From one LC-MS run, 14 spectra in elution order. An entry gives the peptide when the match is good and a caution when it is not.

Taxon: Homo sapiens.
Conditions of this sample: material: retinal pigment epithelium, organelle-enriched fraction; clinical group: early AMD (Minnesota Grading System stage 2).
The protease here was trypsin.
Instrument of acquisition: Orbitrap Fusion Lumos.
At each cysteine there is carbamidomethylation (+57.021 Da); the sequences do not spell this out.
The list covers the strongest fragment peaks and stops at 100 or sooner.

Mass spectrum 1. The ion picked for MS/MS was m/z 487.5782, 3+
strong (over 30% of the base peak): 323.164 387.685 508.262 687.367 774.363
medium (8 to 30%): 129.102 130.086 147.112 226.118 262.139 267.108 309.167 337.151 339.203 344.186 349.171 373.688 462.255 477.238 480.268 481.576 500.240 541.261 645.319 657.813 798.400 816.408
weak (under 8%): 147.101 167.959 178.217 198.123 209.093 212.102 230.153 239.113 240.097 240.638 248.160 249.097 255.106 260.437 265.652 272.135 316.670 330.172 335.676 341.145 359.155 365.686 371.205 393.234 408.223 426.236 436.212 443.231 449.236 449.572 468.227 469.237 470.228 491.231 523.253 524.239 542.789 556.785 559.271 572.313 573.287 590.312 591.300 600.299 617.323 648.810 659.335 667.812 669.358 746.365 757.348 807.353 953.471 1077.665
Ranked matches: {"DRVHHEPQLSDK": 0.99}
Mass error: -2.7 ppm; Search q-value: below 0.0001; Protein match: Calumenin (CALU, O43852); Neutral mass: 1459.713 Da
Matched peaks: 687.367 = y6, 508.262 = b4, 387.685 = b6²⁺, 323.164 = b5²⁺, 774.363 = b6, 226.118 = int(PQ), 344.186 = y6²⁺, 645.319 = b5, 147.112 = y1, 129.102 = y1-H2O, 500.240 = b8²⁺, 462.255 = y4, 130.086 = y1-NH3, 477.238 = y8²⁺, 349.171 = y3, 541.261 = int(PQLSD), 816.408 = y7, 657.813 = b11²⁺, 481.576 = prec-H2O³⁺, 262.139 = y2, 798.400 = y7-H2O, 267.108 = int(HE), 480.268 = a4, 339.203 = int(PQL), 746.365 = a6, 573.287 = y5-NH3, 648.810 = b11-H2O²⁺, 239.113 = int(HE-CO), 669.358 = y6-H2O, 249.097 = int(HE-H2O), 255.106 = b2-NH3, 272.135 = b2, 335.676 = y6-NH3²⁺, 600.299 = b10²⁺, 590.312 = y5, 556.785 = b9²⁺, 436.212 = b7²⁺, 491.231 = b4-NH3, 198.123 = int(PQ-CO), 393.234 = int(RVH), 617.323 = a5, 449.236 = y11³⁺, 371.205 = b3, 426.236 = int(PQLS), 468.227 = y8-H2O²⁺, 953.471 = y8

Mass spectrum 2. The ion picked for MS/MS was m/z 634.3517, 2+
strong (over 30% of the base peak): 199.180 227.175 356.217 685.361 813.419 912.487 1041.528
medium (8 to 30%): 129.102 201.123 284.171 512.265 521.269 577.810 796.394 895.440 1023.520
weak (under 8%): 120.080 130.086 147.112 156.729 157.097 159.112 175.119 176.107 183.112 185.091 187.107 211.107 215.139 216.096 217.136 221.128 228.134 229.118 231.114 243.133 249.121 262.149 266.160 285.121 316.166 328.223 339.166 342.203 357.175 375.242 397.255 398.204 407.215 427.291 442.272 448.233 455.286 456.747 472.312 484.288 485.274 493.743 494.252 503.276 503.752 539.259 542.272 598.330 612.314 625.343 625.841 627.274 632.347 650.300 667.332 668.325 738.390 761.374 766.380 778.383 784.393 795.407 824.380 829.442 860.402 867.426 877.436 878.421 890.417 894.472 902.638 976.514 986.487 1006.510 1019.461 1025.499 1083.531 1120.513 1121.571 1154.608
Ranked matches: {"LIEVQSNSLHK": 0.99}
Mass error: -3.4 ppm; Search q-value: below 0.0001; Protein match: Endoplasmic reticulum metallopeptidase 1 (ERMP1, Q7Z2K6); Neutral mass: 1266.689 Da
Matched peaks: 199.180 = a2, 1041.528 = y9, 227.175 = b2, 912.487 = y8, 813.419 = y7, 685.361 = y6, 356.217 = b3, 796.394 = y7-NH3, 1023.520 = y9-H2O, 284.171 = y2, 512.265 = y9-H2O²⁺, 521.269 = y9²⁺, 577.810 = y10²⁺, 129.102 = y1-H2O, 201.123 = int(SL), 795.407 = y7-H2O, 243.133 = int(IE), 266.160 = y2-H2O, 598.330 = y5, 147.112 = y1, 183.112 = int(SL-H2O), 357.175 = int(EVQ), 1154.608 = y10, 455.286 = b4, 484.288 = y4, 456.747 = y8²⁺, 211.107 = int(EV-H2O), 215.139 = int(IE-CO), 407.215 = y7²⁺, 397.255 = y3, 339.166 = int(EVQ-H2O), 342.203 = int(IEV), 130.086 = y1-NH3, 228.134 = int(VQ), 427.291 = a4, 894.472 = y8-H2O, 229.118 = int(EV), 398.204 = y7-H2O²⁺, 625.841 = prec-NH3²⁺, 625.343 = prec-H2O²⁺, 216.096 = int(QS), 448.233 = y8-NH3²⁺, 328.223 = a3

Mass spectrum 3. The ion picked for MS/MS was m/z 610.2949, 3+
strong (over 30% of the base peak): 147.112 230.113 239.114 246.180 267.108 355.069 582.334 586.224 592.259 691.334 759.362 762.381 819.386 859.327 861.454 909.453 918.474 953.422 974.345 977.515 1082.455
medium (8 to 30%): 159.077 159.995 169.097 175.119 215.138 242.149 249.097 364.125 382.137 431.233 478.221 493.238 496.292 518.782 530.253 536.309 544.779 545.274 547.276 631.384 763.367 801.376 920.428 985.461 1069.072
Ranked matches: {"KTCTTVAFTQVNSEDK": 0.90}
Mass error: -2.4 ppm; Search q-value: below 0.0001; Protein match: Large ribosomal subunit protein eL8 (RPL7A, P62424); Neutral mass: 1827.863 Da
Matched peaks: 691.334 = b6, 147.112 = y1, 762.381 = b7, 592.259 = y5, 819.386 = y7, 909.453 = b8, 478.221 = y4, 920.428 = y8, 801.376 = y7-H2O

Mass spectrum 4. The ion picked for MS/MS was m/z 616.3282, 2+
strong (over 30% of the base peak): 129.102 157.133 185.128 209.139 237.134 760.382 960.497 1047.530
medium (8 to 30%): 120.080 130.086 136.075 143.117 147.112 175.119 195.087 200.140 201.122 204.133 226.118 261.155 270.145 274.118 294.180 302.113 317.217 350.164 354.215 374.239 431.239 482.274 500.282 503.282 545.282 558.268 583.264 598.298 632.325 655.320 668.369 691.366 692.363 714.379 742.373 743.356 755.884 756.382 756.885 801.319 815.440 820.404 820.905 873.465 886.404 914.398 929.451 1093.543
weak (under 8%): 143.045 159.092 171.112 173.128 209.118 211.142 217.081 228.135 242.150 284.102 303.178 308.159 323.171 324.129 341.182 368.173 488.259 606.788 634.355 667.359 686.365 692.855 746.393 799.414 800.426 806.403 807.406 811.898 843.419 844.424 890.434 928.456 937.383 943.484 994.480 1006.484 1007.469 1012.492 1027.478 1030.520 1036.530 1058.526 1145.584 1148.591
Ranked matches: {"ALSSLQEELNK": 0.99}
Mass error: -3.0 ppm; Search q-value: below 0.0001; Protein match: Cell cycle progression protein 1 (CCPG1, Q9ULG6); Neutral mass: 1230.642 Da
Matched peaks: 157.133 = a2, 1047.530 = y9, 185.128 = b2, 760.382 = y6, 960.497 = y8, 129.102 = y1-H2O, 147.112 = y1, 873.465 = y7, 743.356 = y6-NH3, 632.325 = y5, 261.155 = y2, 503.282 = y4, 374.239 = y3, 742.373 = y6-H2O, 130.086 = y1-NH3, 341.182 = b4-H2O
Further peaks fit a co-eluting peptide: HGESEFNLLGK (2+, m/z 615.81): 195.087 = b2, 204.133 = y2, 317.217 = y3, 324.129 = b3, 801.319 = b7, 914.398 = b8, 1027.478 = b9, 1036.530 = y9, 1093.543 = y10

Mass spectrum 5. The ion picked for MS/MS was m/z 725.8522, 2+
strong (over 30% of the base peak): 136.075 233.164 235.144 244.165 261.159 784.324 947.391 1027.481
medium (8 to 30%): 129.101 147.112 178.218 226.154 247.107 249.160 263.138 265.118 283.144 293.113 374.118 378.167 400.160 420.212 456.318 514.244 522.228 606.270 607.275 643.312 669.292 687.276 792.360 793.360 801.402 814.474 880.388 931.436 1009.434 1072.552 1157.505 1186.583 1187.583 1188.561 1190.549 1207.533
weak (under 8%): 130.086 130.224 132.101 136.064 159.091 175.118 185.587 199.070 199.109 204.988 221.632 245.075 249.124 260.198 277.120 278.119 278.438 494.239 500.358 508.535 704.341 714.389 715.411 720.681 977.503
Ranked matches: {"LFYPESAHFDPK": 0.99}
Mass error: -2.1 ppm; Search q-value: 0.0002; Protein match: CMP-N-acetylneuraminate-beta-galactosamide-alpha-2,3-sialyltransferase 4 (ST3GAL4, Q11206); Neutral mass: 1449.690 Da
Matched peaks: 136.075 = immonium Y, 244.165 = y2, 1027.481 = y9, 233.164 = a2, 261.159 = b2, 1207.533 = b10, 129.101 = y1-H2O, 514.244 = y9²⁺, 522.228 = int(PESAH), 147.112 = y1, 1190.549 = y10, 669.292 = int(PESAHF), 226.154 = y2-H2O, 643.312 = y5, 400.160 = int(HFD), 130.086 = y1-NH3

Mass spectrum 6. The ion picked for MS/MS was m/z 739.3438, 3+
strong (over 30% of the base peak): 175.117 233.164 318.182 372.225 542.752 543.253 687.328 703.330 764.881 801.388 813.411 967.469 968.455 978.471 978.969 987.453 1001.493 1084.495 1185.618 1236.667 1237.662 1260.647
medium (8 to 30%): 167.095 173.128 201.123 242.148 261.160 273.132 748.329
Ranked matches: {"ISTFLHMNGMPGENSEQAPR": 0.90}
Mass error: -2.5 ppm; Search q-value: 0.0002; Protein match: Solute carrier family 41 member 1 (SLC41A1, Q8IVJ1); Neutral mass: 2215.010 Da
Matched peaks: 1084.495 = y10, 801.388 = y7, 987.453 = y9, 1001.493 = b9, 543.253 = y10²⁺ 13C, 175.117 = y1, 542.752 = y10²⁺, 173.128 = a2, 201.123 = b2

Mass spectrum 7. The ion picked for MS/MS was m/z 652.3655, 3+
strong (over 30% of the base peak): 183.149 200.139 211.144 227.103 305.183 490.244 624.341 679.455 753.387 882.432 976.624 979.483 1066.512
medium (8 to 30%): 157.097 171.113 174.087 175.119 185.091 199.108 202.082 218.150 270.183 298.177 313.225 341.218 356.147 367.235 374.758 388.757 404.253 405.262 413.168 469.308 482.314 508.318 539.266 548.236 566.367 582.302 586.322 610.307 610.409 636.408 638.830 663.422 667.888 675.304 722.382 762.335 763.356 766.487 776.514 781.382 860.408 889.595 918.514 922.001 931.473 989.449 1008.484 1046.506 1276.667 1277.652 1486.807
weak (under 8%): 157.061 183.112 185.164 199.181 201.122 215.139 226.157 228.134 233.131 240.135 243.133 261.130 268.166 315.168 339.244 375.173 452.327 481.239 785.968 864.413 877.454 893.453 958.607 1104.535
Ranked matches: {"IGVAKPLPLSPEEGYVSAK": 0.99}
Mass error: -1.5 ppm; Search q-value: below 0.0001; Protein match: Multiple PDZ domain protein (MPDZ, O75970); Neutral mass: 1954.075 Da
Matched peaks: 979.483 = y9, 490.244 = y9²⁺, 679.455 = b7, 753.387 = y7, 882.432 = y8, 183.149 = int(PL-CO), 227.103 = int(PE), 305.183 = y3, 1066.512 = y10, 624.341 = y6, 211.144 = int(PL), 976.624 = b10, 200.139 = y2-H2O, 199.108 = int(PE-CO), 404.253 = y4, 889.595 = b9, 171.113 = b2, 388.757 = b8²⁺, 270.183 = b3, 298.177 = int(PLS), 356.147 = int(PEE), 1486.807 = y14, 1276.667 = y12, 776.514 = b8, 566.367 = b6, 413.168 = int(PEEG), 675.304 = int(PEEGYV), 341.218 = b4, 218.150 = y2, 508.318 = int(PLPLS), 157.097 = int(GV), 469.308 = b5, 313.225 = a4, 638.830 = y12²⁺, 958.607 = b10-H2O, 339.244 = int(KPL), 481.239 = y9-H2O²⁺, 864.413 = y8-H2O, 228.134 = int(GVA), 226.157 = b5-H2O²⁺, 201.122 = y2-NH3
Further peaks fit a co-eluting peptide: NSLESYAFNMK (2+, m/z 652.30): 202.082 = b2, 315.168 = b3, 539.266 = y4, 610.307 = y5, 860.408 = y7, 989.449 = y8

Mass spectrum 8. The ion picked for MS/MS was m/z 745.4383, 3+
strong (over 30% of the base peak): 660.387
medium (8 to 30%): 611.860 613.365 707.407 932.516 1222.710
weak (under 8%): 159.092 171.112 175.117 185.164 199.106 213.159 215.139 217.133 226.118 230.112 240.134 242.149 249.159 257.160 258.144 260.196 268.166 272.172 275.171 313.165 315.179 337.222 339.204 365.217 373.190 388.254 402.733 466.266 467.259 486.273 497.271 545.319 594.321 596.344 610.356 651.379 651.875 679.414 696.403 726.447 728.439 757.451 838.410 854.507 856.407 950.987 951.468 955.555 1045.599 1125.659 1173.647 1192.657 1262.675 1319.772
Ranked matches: {"LTHLKDLIAWQIPFLGAGIK": 0.80}
Neutral mass: 2233.293 Da
Matched peaks: 660.387 = b11²⁺, 707.407 = y13²⁺, 651.875 = b11-NH3²⁺, 388.254 = y4, 1319.772 = b11, 242.149 = int(QI), 171.112 = int(LG), 486.273 = int(QIPF), 260.196 = y2, 215.139 = b2, 159.092 = immonium W, 339.204 = int(QIP), 651.379 = b11-H2O²⁺, 402.733 = b7-NH3²⁺, 596.344 = b10²⁺

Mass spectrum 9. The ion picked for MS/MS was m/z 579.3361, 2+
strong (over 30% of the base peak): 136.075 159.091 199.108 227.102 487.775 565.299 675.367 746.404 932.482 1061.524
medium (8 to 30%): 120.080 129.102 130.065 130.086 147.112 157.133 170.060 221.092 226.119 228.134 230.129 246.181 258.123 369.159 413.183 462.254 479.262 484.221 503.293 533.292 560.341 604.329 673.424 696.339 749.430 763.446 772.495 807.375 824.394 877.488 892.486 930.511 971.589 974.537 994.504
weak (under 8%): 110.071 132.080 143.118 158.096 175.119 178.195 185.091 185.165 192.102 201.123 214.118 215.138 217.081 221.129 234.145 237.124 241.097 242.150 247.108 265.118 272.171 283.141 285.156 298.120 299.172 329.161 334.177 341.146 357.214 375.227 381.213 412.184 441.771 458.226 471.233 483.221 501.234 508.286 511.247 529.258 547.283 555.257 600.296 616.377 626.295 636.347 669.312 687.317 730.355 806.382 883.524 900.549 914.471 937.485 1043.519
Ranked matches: {"WAQVLTALQK": 0.90}
Mass error: -2.4 ppm; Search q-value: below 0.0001; Protein match: TBC1 domain family member 14 (TBC1D14, Q9P2M4); Neutral mass: 1156.658 Da
Matched peaks: 159.091 = immonium W, 147.112 = y1, 129.102 = y1-H2O, 130.086 = y1-NH3, 673.424 = y6, 772.495 = y7, 258.123 = b2, 230.129 = a2, 971.589 = y9, 369.159 = b3-NH3, 560.341 = y5, 900.549 = y8, 883.524 = y8-NH3, 441.771 = y8-H2O²⁺
Further peaks fit a co-eluting peptide: YGIQMPSFSK (2+, m/z 579.29): 221.092 = b2, 234.145 = y2, 334.177 = b3, 381.213 = y3, 565.299 = y5, 696.339 = y6, 824.394 = y7, 937.485 = y8, 994.504 = y9

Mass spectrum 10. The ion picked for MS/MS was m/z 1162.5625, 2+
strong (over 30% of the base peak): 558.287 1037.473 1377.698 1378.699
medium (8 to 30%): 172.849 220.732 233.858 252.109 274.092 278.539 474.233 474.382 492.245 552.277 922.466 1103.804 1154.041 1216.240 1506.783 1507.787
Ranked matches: {"ATQDSDTVKLEVDQELSNGFK": 0.90}
Mass error: -3.2 ppm; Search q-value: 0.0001; Protein match: Torsin-1A-interacting protein 1 (TOR1AIP1, Q5JTV8); Neutral mass: 2323.110 Da
Matched peaks: 1378.699 = y12, 1507.787 = y13 13C, 1506.783 = y13, 1154.041 = prec-NH3²⁺, 552.277 = y5, 922.466 = y8

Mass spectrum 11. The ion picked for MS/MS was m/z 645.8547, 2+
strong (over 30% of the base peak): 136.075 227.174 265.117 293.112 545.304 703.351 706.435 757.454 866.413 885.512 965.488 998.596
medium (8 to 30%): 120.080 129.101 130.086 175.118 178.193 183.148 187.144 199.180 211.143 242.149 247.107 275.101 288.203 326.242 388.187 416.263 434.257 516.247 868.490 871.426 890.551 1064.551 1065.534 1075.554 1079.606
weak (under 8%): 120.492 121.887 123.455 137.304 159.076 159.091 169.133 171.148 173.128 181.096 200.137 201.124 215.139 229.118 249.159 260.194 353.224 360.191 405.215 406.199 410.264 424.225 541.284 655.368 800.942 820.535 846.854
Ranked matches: {"EYIQLVEQLR": 0.99}
Mass error: -2.4 ppm; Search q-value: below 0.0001; Protein match: Very low-density lipoprotein receptor (VLDLR, P98155); Neutral mass: 1289.695 Da
Matched peaks: 885.512 = y7, 757.454 = y6, 265.117 = a2, 136.075 = immonium Y, 293.112 = b2, 545.304 = y4, 998.596 = y8, 175.118 = y1, 868.490 = y7-NH3, 242.149 = int(IQ), 388.187 = b3-H2O, 288.203 = y2, 416.263 = y3, 275.101 = b2-H2O, 516.247 = b4-H2O, 434.257 = y7-H2O²⁺, 405.215 = int(YIQ), 229.118 = int(VE), 201.124 = int(VE-CO), 406.199 = b3

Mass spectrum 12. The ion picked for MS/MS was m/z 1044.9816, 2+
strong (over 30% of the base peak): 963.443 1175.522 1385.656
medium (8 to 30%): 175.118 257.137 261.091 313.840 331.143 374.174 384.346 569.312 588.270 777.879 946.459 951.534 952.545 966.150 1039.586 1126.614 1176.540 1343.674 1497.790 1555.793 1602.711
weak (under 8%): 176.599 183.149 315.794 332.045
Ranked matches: {"MEILGCPLPDPNNYYHR": 0.90}
Mass error: -3.4 ppm; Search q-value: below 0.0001; Protein match: Inactive carboxypeptidase-like protein X2 (CPXM2, Q8N436); Neutral mass: 2087.949 Da
Matched peaks: 963.443 = y7, 1385.656 = y11, 1175.522 = y9, 261.091 = b2, 1602.711 = y13, 374.174 = b3, 175.118 = y1, 588.270 = y9²⁺, 331.143 = int(LGC)

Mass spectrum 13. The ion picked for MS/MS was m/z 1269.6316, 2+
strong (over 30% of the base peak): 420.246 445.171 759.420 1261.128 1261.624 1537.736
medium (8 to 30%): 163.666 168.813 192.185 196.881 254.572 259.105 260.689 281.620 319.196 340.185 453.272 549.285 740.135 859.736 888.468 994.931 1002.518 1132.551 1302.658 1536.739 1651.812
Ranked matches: {"QFEGLADKLSFGLEDEPLETATK": 0.90}
Mass error: -2.0 ppm; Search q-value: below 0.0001; Protein match: Erlin-2 (ERLIN2, O94905); Neutral mass: 2537.249 Da
Matched peaks: 1537.736 = y14 13C, 759.420 = y7, 445.171 = b4-NH3, 1261.128 = prec-NH3²⁺, 420.246 = y4, 1536.739 = y14, 888.468 = y8, 1302.658 = y12, 1002.518 = b9, 549.285 = y5, 1132.551 = y10, 340.185 = int(EPL), 259.105 = b2-NH3, 319.196 = y3

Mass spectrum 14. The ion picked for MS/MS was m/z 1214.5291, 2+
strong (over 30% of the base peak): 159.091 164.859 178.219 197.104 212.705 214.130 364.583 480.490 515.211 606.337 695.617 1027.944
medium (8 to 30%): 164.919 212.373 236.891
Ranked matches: {"GRPPPTPLFGDDDDDDDIDWLG": 0.60}
Neutral mass: 2427.044 Da
Matched peaks: 197.104 = b2-NH3, 214.130 = b2, 606.337 = b6, 159.091 = immonium W